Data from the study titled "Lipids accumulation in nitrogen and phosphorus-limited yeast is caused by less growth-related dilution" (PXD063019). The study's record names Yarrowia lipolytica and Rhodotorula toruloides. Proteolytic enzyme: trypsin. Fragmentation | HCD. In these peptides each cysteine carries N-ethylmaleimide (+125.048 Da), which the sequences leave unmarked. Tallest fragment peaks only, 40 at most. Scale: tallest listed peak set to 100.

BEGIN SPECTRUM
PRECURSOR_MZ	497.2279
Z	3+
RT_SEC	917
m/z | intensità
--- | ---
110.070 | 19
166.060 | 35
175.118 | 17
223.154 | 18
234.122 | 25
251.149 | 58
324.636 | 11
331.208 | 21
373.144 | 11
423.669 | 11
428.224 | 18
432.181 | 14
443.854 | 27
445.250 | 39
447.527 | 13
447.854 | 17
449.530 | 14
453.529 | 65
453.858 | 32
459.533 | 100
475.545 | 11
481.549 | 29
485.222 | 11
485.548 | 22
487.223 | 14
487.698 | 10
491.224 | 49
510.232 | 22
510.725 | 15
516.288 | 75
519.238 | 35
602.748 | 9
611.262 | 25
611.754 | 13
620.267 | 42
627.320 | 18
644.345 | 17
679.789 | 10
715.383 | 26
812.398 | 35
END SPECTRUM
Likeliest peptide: IHSDPSNAQANGVR plus an aluminium ion in place of three protons (+23.958 Da), site not determined, 90%
Organism: Rhodotorula toruloides
Peak annotations: 459.533 = y13^3, 516.288 = y5, 251.149 = b2, 491.224 = prec-18^3, 620.267 = y12^2, 445.250 = y4, 812.398 = y8-17, 715.383 = y7, 611.262 = y12-18^2, 331.208 = y3, 110.070 = imm H, 627.320 = y6-17, 428.224 = y4-17, 223.154 = a2, 175.118 = y1, 644.345 = y6, 611.754 = y12-17^2, 423.669 = b8^2, 679.789 = y13-18^2, 487.698 = b9^2